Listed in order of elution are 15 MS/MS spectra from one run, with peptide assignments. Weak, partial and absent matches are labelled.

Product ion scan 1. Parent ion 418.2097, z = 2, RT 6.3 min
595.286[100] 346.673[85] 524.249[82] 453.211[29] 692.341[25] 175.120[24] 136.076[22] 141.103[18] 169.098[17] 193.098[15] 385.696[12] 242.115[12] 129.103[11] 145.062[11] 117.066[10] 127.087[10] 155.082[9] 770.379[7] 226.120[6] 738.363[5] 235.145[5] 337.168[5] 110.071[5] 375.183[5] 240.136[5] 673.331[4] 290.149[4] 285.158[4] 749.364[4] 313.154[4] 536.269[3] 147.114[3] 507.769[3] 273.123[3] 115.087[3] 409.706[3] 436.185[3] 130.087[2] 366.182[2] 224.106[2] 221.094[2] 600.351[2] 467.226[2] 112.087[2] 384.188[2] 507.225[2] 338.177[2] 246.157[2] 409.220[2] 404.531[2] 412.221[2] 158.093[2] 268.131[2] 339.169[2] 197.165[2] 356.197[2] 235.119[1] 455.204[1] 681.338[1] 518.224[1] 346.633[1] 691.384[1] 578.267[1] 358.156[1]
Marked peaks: 147.114 = y1, 681.338 = y5, 738.363 = y6, 155.082 = b2, 455.204 = b4, 129.103 = y1-18, 130.087 = y1-17, 127.087 = a2, 290.149 = a3, 110.071 = imm. H, 136.076 = imm. Y
ID: PGYHYAK 0.55

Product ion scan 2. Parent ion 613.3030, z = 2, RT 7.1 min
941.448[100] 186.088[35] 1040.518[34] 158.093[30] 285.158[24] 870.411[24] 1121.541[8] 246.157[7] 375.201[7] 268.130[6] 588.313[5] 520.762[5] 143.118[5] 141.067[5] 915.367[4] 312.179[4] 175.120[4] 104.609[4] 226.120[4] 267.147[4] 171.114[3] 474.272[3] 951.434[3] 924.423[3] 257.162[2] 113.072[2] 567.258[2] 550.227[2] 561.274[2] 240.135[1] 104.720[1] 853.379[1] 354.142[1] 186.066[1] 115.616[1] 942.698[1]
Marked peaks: 175.120 = y1, 246.157 = y2, 375.201 = y3, 474.272 = y4, 588.313 = y5, 870.411 = y8, 941.448 = y9, 1040.518 = y10, 520.762 = y10(2+), 186.088 = b2, 285.158 = b3, 853.379 = y8-17, 924.423 = y9-17, 267.147 = b3-18, 268.130 = b3-17, 158.093 = a2, 257.162 = a3, 143.118 = internal-AV-28, 171.114 = internal-AV, 354.142 = internal-AN(-nh3)GQ
ID: NAVAN(-nh3)GQNVEAR 0.45 or NAVANGQ(-nh3)NVEAR 0.25

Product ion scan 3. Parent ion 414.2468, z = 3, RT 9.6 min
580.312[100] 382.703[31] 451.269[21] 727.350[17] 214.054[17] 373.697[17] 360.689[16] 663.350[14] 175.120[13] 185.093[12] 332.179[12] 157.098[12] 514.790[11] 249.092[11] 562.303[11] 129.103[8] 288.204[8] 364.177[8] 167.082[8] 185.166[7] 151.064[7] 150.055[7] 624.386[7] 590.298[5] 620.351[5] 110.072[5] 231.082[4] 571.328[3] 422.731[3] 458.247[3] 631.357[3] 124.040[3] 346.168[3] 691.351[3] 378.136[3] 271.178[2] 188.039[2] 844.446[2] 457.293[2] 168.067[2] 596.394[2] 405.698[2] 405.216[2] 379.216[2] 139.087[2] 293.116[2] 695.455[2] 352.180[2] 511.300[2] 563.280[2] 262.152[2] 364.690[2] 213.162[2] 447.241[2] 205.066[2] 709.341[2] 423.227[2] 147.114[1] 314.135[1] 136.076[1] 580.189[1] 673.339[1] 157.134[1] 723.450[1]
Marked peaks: 147.114 = y1, 457.293 = y4, 379.216 = y6(2+), 844.446 = y7, 422.731 = y7(2+), 458.247 = y8(2+), 514.790 = y9(2+), 571.328 = y10(2+), 213.162 = b2, 129.103 = y1-18, 185.166 = a2, 110.072 = imm. H
ID: VILASH(ox)FGRPK 0.20 or VILASHFGRP(ox)K 0.05

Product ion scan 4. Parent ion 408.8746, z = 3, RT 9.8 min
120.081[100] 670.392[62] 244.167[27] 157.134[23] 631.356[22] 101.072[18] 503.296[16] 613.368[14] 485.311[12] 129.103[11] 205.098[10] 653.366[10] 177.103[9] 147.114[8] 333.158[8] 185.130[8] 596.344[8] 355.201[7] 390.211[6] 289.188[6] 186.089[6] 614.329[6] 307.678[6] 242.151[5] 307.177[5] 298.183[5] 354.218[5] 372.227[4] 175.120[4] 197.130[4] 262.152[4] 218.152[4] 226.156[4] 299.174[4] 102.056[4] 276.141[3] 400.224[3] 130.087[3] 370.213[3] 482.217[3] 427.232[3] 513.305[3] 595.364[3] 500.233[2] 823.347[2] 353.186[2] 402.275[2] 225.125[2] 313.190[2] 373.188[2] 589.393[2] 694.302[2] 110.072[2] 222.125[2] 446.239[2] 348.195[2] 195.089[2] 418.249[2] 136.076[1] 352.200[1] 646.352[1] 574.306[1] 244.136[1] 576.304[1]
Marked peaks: 147.114 = y1, 218.152 = y2, 289.188 = y3, 402.275 = y4, 646.352 = y6, 205.098 = b2, 482.217 = b5, 694.302 = b7, 823.347 = b8, 129.103 = y1-18, 130.087 = y1-17, 513.305 = y5-18, 177.103 = a2, 102.056 = imm. E, 110.072 = imm. H, 120.081 = imm. F
ID: FGHGT(-h2o)PDEIAAK 0.30 or FGHGTPD(-h2o)EIAAK 0.25 or FGHGTPDE(-h2o)IAAK 0.15

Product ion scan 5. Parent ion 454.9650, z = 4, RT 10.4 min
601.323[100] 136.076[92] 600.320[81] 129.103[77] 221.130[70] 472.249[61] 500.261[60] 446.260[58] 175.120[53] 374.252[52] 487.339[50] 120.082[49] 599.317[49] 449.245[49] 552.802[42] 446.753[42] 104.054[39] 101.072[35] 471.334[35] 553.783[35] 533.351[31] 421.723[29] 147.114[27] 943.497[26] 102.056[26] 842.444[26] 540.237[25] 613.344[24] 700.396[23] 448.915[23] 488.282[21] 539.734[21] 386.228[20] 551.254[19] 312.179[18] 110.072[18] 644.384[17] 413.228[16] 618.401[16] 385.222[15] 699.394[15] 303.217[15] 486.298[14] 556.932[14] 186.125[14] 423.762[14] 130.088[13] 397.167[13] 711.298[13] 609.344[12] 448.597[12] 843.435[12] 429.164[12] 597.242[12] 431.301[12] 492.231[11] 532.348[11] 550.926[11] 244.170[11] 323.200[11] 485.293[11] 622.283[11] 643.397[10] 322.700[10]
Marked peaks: 175.120 = y1, 303.217 = y2, 374.252 = y3, 487.339 = y4, 244.170 = y4(2+), 842.444 = y7, 421.723 = y7(2+), 943.497 = y8, 472.249 = y8(2+), 553.783 = y9(2+), 397.167 = b3, 597.242 = b5, 711.298 = b6, 429.164 = b7-17(2+), 101.072 = imm. Q, 102.056 = imm. E, 104.054 = imm. M, 110.072 = imm. H, 136.076 = imm. Y
ID: MQHEANYTD(-h2o)EELAKR 0.40 or MQHEANYTDE(-h2o)ELAKR 0.25 or MQHEANYTDEE(-h2o)LAKR 0.25

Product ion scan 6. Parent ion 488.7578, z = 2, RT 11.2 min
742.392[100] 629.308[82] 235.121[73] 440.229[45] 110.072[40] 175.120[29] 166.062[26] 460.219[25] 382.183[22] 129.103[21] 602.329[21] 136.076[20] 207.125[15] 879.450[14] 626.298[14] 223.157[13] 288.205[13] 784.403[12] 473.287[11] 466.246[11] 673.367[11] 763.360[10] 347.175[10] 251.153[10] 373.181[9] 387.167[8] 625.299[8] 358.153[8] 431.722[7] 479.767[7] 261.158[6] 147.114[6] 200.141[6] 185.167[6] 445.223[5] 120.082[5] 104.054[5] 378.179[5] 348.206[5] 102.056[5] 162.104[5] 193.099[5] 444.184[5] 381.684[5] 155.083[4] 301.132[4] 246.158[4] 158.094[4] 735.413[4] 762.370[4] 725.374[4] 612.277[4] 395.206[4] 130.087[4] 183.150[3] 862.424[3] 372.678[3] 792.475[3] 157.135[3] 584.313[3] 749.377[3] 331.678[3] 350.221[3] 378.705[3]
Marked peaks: 175.120 = y1, 395.206 = y3, 466.246 = y4, 629.308 = y5, 742.392 = y6, 879.450 = y7, 440.229 = y7(2+), 235.121 = b2, 348.206 = b3, 158.094 = y1-17, 378.179 = y3-17, 612.277 = y5-17, 862.424 = y7-17, 207.125 = a2, 223.157 = internal-HI-28, 251.153 = internal-HI, 110.072 = imm. H, 136.076 = imm. Y
ID: PHIYAGYR 0.99
Elemental formula: C46H65N13O11; Share of listed intensity explained: 57%

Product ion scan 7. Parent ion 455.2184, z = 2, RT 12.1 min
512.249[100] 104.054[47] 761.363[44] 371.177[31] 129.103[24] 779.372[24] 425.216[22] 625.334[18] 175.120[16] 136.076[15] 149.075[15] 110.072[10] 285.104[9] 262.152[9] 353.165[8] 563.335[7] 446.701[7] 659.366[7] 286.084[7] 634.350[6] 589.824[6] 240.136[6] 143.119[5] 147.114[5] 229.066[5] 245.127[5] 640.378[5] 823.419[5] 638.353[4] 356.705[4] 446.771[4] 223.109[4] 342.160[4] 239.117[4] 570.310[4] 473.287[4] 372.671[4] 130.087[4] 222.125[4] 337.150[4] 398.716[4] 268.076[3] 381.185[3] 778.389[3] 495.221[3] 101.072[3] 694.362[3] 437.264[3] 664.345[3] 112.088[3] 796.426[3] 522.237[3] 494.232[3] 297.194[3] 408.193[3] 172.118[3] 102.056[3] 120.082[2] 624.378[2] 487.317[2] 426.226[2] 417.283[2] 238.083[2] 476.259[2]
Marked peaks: nothing assigned
ID: no reliable match

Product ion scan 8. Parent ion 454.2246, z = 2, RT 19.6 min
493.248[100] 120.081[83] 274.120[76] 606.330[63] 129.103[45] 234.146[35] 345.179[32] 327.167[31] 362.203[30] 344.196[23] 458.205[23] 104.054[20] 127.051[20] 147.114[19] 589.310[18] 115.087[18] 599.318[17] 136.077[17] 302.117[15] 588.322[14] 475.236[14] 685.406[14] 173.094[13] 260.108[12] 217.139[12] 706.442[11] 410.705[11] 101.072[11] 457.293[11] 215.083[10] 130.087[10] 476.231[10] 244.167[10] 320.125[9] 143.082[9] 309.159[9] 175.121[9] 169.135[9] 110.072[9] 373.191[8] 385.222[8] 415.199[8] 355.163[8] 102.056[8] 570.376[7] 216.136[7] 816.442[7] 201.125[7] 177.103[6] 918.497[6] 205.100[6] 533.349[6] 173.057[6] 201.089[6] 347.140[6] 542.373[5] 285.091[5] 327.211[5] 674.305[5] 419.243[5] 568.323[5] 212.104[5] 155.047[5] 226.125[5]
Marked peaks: 147.114 = y1, 234.146 = y2, 362.203 = y3, 493.248 = y4, 606.330 = y5, 155.047 = b2, 302.117 = b3, 415.199 = b4, 674.305 = b6, 129.103 = y1-18, 130.087 = y1-17, 216.136 = y2-18, 344.196 = y3-18, 345.179 = y3-17, 475.236 = y4-18, 588.322 = y5-18, 589.310 = y5-17, 127.051 = a2, 274.120 = a3, 177.103 = internal-GF-28, 205.100 = internal-GF, 260.108 = internal-MQ, 347.140 = internal-MQS, 373.191 = internal-LMQ, 101.072 = imm. Q, 104.054 = imm. M, 120.081 = imm. F
ID: D(-h2o)GFLMQSK 0.70

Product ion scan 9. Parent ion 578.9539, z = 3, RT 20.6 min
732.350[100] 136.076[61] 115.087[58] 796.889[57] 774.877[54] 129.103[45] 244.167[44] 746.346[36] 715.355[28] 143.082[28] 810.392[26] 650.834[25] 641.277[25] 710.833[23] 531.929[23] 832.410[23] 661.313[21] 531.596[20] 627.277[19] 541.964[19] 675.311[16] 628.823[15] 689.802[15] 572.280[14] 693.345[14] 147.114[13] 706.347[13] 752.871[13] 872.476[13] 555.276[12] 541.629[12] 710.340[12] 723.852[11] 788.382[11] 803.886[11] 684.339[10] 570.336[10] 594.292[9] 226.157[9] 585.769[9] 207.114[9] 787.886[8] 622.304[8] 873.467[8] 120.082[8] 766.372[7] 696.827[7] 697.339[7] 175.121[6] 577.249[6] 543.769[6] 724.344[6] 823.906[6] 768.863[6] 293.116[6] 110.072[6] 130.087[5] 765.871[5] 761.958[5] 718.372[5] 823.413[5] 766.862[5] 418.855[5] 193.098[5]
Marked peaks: nothing assigned
ID: unknown

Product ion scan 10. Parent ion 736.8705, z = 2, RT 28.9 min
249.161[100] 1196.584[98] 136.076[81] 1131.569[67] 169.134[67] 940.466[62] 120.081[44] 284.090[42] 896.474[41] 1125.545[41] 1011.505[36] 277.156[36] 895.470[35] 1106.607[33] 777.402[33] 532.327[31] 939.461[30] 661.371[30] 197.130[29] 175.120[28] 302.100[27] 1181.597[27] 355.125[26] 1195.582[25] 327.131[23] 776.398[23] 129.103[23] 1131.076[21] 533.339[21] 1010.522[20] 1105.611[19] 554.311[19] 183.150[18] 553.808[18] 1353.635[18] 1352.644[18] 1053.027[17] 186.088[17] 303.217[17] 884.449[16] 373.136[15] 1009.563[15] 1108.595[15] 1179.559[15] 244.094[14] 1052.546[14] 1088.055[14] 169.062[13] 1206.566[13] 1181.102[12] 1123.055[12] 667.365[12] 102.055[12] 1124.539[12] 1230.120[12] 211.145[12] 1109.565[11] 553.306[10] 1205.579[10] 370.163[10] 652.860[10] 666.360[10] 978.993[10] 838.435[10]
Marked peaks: 175.120 = y1, 532.327 = y4, 661.371 = y5, 776.398 = y6, 939.461 = y7, 1124.539 = y9, 1195.582 = y10, 277.156 = b2, 249.161 = a2, 102.055 = imm. E, 120.081 = imm. F, 136.076 = imm. Y, 777.402 = y6 13C, 940.466 = y7 13C, 1125.545 = y9 13C, 1196.584 = y10 13C
ID: YIANAYDEPLFR via the M+1 peak 0.99
Elemental formula: C69H98N16O20; Share of listed intensity explained: 41%

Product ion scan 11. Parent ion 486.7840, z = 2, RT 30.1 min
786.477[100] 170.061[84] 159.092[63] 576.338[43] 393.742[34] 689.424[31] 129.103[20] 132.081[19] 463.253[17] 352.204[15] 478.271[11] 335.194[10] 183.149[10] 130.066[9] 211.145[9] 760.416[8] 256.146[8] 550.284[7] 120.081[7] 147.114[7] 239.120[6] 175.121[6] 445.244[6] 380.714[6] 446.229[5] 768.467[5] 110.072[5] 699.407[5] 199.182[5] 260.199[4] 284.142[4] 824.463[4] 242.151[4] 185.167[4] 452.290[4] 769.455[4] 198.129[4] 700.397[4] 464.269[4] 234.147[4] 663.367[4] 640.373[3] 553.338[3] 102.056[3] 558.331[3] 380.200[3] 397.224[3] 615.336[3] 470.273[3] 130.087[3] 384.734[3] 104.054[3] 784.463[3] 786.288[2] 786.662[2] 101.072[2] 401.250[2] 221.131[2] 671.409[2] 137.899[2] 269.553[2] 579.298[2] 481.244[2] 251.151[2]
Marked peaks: 147.114 = y1, 234.147 = y2, 335.194 = y3, 463.253 = y4, 576.338 = y5, 689.424 = y6, 786.477 = y7, 393.742 = y7(2+), 284.142 = b2, 397.224 = b3, 129.103 = y1-18, 130.087 = y1-17, 445.244 = y4-18, 446.229 = y4-17, 558.331 = y5-18, 671.409 = y6-18, 768.467 = y7-18, 769.455 = y7-17, 384.734 = y7-18(2+), 256.146 = a2, 478.271 = precursor-17(2+), 183.149 = internal-PL-28, 211.145 = internal-PL, 242.151 = internal-IQ, 452.290 = internal-PLIQ, 553.338 = internal-PLIQT, 640.373 = internal-PLIQTS, 101.072 = imm. Q, 159.092 = imm. W
ID: WPLIQTSK 0.99
Elemental formula: C46H73N11O12; Share of listed intensity explained: 63%

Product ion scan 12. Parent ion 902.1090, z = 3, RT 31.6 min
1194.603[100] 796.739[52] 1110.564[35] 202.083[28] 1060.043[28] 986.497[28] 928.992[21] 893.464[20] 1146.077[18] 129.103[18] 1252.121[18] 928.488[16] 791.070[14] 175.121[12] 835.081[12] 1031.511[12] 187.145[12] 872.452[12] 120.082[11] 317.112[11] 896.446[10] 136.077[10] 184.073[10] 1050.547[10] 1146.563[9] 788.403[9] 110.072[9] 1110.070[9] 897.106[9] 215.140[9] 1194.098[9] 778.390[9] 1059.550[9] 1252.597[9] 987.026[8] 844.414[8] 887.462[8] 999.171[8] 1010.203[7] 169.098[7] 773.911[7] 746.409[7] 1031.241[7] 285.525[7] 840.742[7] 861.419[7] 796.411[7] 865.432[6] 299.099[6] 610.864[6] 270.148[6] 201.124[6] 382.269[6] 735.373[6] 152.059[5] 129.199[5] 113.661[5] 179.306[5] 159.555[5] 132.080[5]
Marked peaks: 175.121 = y1, 788.403 = y6, 887.462 = y7, 746.409 = y12(2+), 872.452 = y14(2+), 928.992 = y15(2+), 986.497 = y16(2+), 1060.043 = y17(2+), 1110.564 = y18(2+), 1146.077 = y19(2+), 1194.603 = y20(2+), 796.739 = y20(3+), 1252.121 = y21(2+), 835.081 = y21(3+), 202.083 = b2, 317.112 = b3, 184.073 = b2-18, 299.099 = b3-18, 896.446 = precursor-17(3+), 169.098 = internal-PA, 270.148 = internal-PAT, 110.072 = imm. H, 120.082 = imm. F, 136.077 = imm. Y
ID: NSDPATFDIHDRVN(deam)YAVEHSFLR 0.70

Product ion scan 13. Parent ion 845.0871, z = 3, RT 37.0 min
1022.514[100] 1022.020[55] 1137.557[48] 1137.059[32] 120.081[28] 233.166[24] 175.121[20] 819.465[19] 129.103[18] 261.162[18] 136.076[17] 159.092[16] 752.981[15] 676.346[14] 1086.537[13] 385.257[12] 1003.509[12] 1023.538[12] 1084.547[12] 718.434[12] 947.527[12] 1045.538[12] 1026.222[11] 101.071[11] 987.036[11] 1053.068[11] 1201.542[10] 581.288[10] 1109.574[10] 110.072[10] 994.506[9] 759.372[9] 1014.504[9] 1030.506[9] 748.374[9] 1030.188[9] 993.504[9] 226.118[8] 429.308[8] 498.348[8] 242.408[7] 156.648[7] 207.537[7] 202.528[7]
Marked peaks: 175.121 = y1, 385.257 = y3, 498.348 = y4, 718.434 = y6, 819.465 = y7, 947.527 = y8, 748.374 = y12(2+), 1086.537 = y18(2+), 1137.059 = y19(2+), 261.162 = b2, 1201.542 = b10, 233.166 = a2, 101.071 = imm. Q, 120.081 = imm. F, 136.076 = imm. Y, 159.092 = imm. W, 1137.557 = y19(2+) 13C
ID: FLTEPQQTAYWAQQTGYLPIR + a sodium ion in place of a proton (+21.982 Da) (site open) 0.90

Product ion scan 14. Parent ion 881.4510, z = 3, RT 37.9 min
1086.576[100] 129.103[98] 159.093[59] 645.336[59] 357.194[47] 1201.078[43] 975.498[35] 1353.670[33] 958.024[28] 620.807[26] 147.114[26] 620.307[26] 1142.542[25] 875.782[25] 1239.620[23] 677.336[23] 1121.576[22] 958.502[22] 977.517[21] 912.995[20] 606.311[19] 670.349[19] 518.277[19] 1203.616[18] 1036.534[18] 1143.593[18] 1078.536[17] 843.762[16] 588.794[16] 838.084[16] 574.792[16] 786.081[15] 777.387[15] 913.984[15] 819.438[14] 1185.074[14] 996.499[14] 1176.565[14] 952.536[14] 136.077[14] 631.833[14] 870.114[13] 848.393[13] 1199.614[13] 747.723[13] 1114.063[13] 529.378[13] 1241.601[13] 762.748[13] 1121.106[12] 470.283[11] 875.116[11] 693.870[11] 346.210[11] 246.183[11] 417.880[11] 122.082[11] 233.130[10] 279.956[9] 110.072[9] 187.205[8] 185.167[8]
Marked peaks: 147.114 = y1, 246.183 = y2, 529.378 = y5, 1036.534 = y9, 1199.614 = y10, 1353.670 = y12, 677.336 = y12(2+), 1201.078 = y21(2+), 1176.565 = b10, 588.794 = b10(2+), 645.336 = b11(2+), 693.870 = b12(2+), 1142.542 = b20(2+), 129.103 = y1-18, 620.307 = y11-17(2+), 1239.620 = b22-18(2+), 875.782 = precursor-17(3+), 136.077 = imm. Y, 159.093 = imm. W, 620.807 = y11-17(2+) 13C
ID: IKGTNPDLIWLPGYYNDDGLIVK + a calcium ion in place of two protons (+37.947 Da) (site open) 0.40

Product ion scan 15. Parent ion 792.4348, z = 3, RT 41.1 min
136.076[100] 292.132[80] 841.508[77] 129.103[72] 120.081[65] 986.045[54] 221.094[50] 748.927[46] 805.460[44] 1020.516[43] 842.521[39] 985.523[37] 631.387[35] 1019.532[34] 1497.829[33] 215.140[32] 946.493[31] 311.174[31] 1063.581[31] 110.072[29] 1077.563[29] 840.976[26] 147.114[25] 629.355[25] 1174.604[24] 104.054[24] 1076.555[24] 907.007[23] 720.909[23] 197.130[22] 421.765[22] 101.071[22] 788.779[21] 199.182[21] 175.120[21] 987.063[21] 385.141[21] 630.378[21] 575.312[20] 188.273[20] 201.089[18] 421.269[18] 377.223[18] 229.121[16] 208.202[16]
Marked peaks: 147.114 = y1, 630.378 = y5, 748.927 = y14(2+), 805.460 = y15(2+), 840.976 = y16(2+), 985.523 = y19(2+), 221.094 = b2, 292.132 = b3, 129.103 = y1-18, 101.071 = imm. Q, 104.054 = imm. M, 136.076 = imm. Y, 631.387 = y5 13C
ID: YGALGTMAIGEGGPELVKQLLEK via the M+1 peak 0.90
Elemental formula: C106H176N26O33S; Share of listed intensity explained: 39%

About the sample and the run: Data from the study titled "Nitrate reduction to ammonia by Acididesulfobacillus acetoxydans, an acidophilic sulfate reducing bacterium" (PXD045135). Taxonomy: Acididesulfobacillus acetoxydans. Sample conditions: strain: DSM 29876; material: cells; medium: anoxic basal medium with glycerol and yeast extract; time: mid-exponential phase; treatment: nitrate as electron acceptor (20 mM nitrate). Peptides were produced with trypsin as the protease. Instrument: Orbitrap Exploris 480; fragmentation: HCD.